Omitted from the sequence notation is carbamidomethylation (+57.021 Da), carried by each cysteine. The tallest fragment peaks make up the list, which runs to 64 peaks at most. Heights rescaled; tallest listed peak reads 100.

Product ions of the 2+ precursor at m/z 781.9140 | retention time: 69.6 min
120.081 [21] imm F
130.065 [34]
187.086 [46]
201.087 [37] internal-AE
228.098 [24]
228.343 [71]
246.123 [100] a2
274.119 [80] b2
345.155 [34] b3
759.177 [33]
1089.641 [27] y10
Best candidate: SWAELEAANLLAFK
ID confidence: low, 60%
Precursor neutral mass: 1561.813 Da

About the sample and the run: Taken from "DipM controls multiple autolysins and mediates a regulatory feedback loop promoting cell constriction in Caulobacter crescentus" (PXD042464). The analysed material came from Caulobacter vibrioides. The protease here was trypsin. Spectra were recorded on Q Exactive Plus using HCD fragmentation.